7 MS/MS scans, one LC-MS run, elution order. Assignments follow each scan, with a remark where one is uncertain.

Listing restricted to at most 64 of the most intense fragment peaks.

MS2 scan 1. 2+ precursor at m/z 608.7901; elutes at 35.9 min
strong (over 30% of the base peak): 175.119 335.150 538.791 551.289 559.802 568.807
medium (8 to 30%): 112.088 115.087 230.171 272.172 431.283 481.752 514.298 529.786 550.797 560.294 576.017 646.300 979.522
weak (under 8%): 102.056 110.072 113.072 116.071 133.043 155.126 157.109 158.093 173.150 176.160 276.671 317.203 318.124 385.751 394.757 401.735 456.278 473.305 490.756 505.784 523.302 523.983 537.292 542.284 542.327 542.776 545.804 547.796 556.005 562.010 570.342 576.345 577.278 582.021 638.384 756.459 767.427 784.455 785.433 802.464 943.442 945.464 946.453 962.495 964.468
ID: [+229.1629]-SRS[+79.9663]LEC[+57.0215]R (prob. 99%)
Theoretical neutral mass: 1215.5634 Da
Explained intensity: 38%
Assignments: 102.06 immonium E; 112.09 immonium R-NH3; 133.04 immonium C(cam); 157.11 y1-H2O+; 158.09 y1-NH3+; 175.12 y1+; 230.17 tag ion; 317.20 b1+; 318.12 y2-NH3+; 335.15 y2+; 456.28 b2-NH3+; 473.31 b2+; 542.33 b3-H3PO4+; 559.80 precursor-H3PO4++; 577.28 y4+; 646.30 y5-H3PO4+; 784.46 b5-H3PO4+

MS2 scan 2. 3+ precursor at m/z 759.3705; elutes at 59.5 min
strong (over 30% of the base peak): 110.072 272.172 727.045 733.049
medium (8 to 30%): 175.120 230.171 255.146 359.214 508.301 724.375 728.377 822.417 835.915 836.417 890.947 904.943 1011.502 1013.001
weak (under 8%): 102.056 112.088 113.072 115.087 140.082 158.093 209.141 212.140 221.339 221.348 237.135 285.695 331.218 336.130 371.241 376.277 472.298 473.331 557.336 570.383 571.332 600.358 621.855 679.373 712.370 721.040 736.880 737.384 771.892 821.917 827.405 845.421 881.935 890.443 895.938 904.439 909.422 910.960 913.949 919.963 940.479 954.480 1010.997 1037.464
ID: [+229.1629]-EIQNGTLRES[+79.9663]DSEHVPR (prob. 75%); alternatively [+229.1629]-EIQNGTLRESDS[+79.9663]EHVPR (prob. 15%); alternatively [+229.1629]-EIQNGT[+79.9663]LRESDSEHVPR (prob. 5%)
Assignments for the first candidate: 102.06 immonium E; 110.07 immonium H; 112.09 immonium R-NH3; 158.09 y1-NH3+; 175.12 y1+; 230.17 tag ion; 255.15 y2-NH3+; 272.17 y2+; 331.22 a1+; 359.21 b1+; 371.24 y3+; 472.30 b2+; 508.30 y4+; 571.33 b8++; 600.36 b3+; 724.38 y6+; 835.92 b13-H3PO4++; 836.42 b13-H3PO4++ iso1; 904.44 b14-H3PO4++; 1037.46 y9-H3PO4+

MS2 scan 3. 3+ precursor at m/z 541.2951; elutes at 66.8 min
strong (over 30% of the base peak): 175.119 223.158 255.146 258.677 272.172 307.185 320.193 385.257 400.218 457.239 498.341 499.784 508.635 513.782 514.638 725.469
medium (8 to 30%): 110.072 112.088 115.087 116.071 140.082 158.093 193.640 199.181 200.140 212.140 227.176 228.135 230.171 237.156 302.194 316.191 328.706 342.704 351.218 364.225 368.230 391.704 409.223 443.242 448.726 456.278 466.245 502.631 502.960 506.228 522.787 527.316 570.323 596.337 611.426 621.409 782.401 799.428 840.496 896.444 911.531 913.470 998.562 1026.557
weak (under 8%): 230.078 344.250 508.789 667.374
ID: [+229.1629]-RSAS[+79.9663]ADNLILPR (prob. 98%)
Theoretical neutral mass: 1620.8552 Da
Explained intensity: 66%
Assignments: 112.09 immonium R-NH3; 158.09 y1-NH3+; 175.12 y1+; 193.64 b1++; 199.18 int LI-CO; 200.14 int NL-CO; 227.18 int LI; 228.14 int NL; 230.08 int DN; 230.17 tag ion; 237.16 b2++; 255.15 y2-NH3+; 272.17 y2+; 307.19 b4-H3PO4++; 342.70 b5-H3PO4++; 368.23 y3-NH3+; 385.26 y3+; 400.22 b6-H3PO4++; 457.24 b7-H3PO4++; 498.34 y4+; 506.23 b7++; 508.64 precursor-H3PO4+++; 513.78 b8-H3PO4++; 527.32 b3-NH3+; 570.32 b9-H3PO4++; 611.43 y5+; 725.47 y6+; 799.43 b6-H3PO4+; 840.50 y7+; 911.53 y8+; 913.47 b7-H3PO4+; 1026.56 b8-H3PO4+

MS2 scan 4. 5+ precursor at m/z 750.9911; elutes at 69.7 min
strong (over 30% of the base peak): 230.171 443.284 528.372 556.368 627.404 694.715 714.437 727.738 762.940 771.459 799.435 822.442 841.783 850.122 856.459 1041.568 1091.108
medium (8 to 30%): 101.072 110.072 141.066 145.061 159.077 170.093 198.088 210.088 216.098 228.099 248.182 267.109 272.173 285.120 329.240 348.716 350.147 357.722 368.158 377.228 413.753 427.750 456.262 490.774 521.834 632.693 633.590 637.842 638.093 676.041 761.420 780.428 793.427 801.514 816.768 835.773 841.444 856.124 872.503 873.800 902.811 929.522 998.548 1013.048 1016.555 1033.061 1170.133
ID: [+229.1629]-VGGLASGTGSATS[+79.9663]GGTVGEQSRPGAQEQLATK[+229.1629]PR (prob. 40%); alternatively [+229.1629]-VGGLASGTGSAT[+79.9663]SGGTVGEQSRPGAQEQLATK[+229.1629]PR (prob. 35%); alternatively [+229.1629]-VGGLASGTGSATSGGT[+79.9663]VGEQSRPGAQEQLATK[+229.1629]PR (prob. 15%); alternatively [+229.1629]-VGGLASGTGS[+79.9663]ATSGGTVGEQSRPGAQEQLATK[+229.1629]PR (prob. 10%)
Assignments for the first candidate: 101.07 immonium Q; 141.07 int AS-H2O; 145.06 int SG; 159.08 int AS; 198.09 int QS-H2O; 216.10 int QS; 230.17 tag ion; 272.17 y2+; 329.24 b1+; 443.28 b3+; 521.83 y7++; 528.37 a4+; 556.37 b4+; 627.40 b5+; 632.69 y15+++; 694.72 y17+++; 714.44 b6+; 727.74 y18+++; 761.42 y19+++; 762.94 y12++; 771.46 b7+; 780.43 y20+++; 799.44 y21+++; 801.51 y5+; 872.50 b8+; 929.52 b9+; 998.55 b10-H2O+; 1016.56 b10+; 1033.06 y17-NH3++; 1041.57 y17++; 1091.11 y18++; 1170.13 y20++

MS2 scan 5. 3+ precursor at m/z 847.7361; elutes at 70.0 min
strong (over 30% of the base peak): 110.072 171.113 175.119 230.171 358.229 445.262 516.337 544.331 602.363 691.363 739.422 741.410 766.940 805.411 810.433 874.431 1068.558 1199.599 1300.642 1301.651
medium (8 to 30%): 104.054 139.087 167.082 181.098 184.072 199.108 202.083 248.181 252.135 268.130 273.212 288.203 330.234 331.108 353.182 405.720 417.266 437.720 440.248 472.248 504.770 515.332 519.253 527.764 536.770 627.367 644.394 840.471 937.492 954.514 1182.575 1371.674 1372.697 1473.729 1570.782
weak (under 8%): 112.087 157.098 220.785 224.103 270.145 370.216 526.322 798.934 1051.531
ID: [+229.1629]-QSVM[+15.9949]NS[+79.9663]PTATMNNTHSNILR (prob. 99%)
Theoretical neutral mass: 2540.1716 Da
Explained intensity: 75%
Assignments: 104.05 immonium M; 110.07 immonium H; 112.09 immonium R-NH3; 171.11 int PT-CO; 175.12 y1+; 181.10 int PT-H2O; 184.07 int SN-H2O; 199.11 int PT; 202.08 int SN; 230.17 tag ion; 252.14 int PTA-H2O; 270.15 int PTA; 288.20 y2+; 330.23 a1+; 358.23 b1+; 370.22 y6++; 417.27 a2+; 445.26 b2+; 515.33 y4+; 516.34 a3+; 526.32 b3-H2O+; 544.33 b3+; 602.36 y5+; 627.37 b4-CH4SO+; 691.36 b4+; 739.42 y6+; 741.41 b5-CH4SO+; 805.41 b5+; 840.47 y7+; 874.43 b6-H3PO4+; 937.49 y8-NH3+; 954.51 y8+; 1051.53 y9-NH3+; 1068.56 y9+; 1182.58 y10-NH3+; 1199.60 y10+; 1300.64 y11+; 1301.65 y11+ iso1; 1371.67 y12+

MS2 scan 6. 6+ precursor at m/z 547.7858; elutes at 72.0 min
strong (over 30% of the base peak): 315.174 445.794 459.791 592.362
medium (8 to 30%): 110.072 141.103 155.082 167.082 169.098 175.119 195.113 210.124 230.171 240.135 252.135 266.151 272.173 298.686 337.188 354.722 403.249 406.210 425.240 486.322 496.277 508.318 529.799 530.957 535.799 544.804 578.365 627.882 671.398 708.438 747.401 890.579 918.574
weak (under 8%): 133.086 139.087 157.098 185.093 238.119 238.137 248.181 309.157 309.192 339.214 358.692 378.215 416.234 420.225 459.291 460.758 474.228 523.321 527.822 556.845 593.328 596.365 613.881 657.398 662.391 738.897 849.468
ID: [+229.1629]-RAPPGPLPPAAS[+79.9663]PGPPAASPPAAPSS[+79.9663]PRAPR (prob. 55%); alternatively [+229.1629]-RAPPGPLPPAASPGPPAAS[+79.9663]PPAAPSS[+79.9663]PRAPR (prob. 30%); alternatively [+229.1629]-RAPPGPLPPAAS[+79.9663]PGPPAASPPAAPS[+79.9663]SPRAPR (prob. 10%)
Assignments for the first candidate: 141.10 int AP-CO; 155.08 int PG; 157.10 int SP-CO; 167.08 int SP-H2O; 169.10 int AP; 175.12 y1+; 185.09 int SP; 195.11 int PP; 230.17 tag ion; 240.14 int PAA; 252.14 int PPG; 266.15 int APP; 272.17 y2+; 298.69 y5++; 337.19 int PPAA; 354.72 b5++; 403.25 b6++; 420.23 int PGPPA; 425.24 y8-H3PO4++; 459.79 b7++; 460.76 y9-H3PO4++; 474.23 y8++; 496.28 y10-H3PO4++; 508.32 b8++; 544.80 y11-H3PO4++; 556.85 b9++; 592.36 b10++; 593.33 y12-H3PO4++; 596.37 y5+; 627.88 b11++; 662.39 b12-H3PO4++; 708.44 b5+; 849.47 y8-H3PO4+; 890.58 a7+; 918.57 b7+

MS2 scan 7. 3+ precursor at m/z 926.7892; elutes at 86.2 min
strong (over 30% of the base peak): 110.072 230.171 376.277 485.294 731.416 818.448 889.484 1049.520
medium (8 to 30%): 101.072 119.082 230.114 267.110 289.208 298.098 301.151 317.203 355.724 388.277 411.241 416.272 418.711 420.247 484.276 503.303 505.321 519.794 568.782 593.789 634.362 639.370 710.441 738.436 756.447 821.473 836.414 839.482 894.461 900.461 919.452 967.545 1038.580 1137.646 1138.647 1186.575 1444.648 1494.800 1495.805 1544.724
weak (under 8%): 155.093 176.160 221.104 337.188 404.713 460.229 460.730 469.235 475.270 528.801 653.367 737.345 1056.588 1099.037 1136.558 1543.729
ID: [+229.1629]-SVS[+79.9663]PGVTQAVVEEHC[+57.0215]ASPEEK[+229.1629] (prob. 99%)
Theoretical neutral mass: 2777.3349 Da
Explained intensity: 76%
Assignments: 101.07 immonium Q; 110.07 immonium H; 230.11 int TQ; 230.17 tag ion; 267.11 int EH; 289.21 a1+; 298.10 int HC[+57.0215]; 301.15 int TQA; 317.20 b1+; 376.28 y1+; 388.28 a2+; 416.27 b2+; 485.29 b3-H3PO4+; 505.32 y2+; 593.79 y8++; 634.36 y3+; 639.37 b5-H3PO4+; 731.42 y4+; 737.35 b5+; 738.44 b6-H3PO4+; 818.45 y5+; 836.41 b6+; 839.48 b7-H3PO4+; 889.48 y6+; 919.45 b7-H2O+; 967.55 b8-H3PO4+; 1038.58 b9-H3PO4+; 1049.52 y7+; 1136.56 b9+; 1137.65 b10-H3PO4+; 1138.65 b10-H3PO4+ iso1; 1186.58 y8+; 1494.80 b13-H3PO4+; 1495.81 b13-H3PO4+ iso1; 1543.73 y11+

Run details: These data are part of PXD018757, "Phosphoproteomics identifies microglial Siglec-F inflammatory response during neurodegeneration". The origin of the sample is Mus musculus. Sample details: method: TMT labelled, phosphopeptide enrichment, LC-MS/MS. Digestion: trypsin. MS2 fragmentation method: HCD.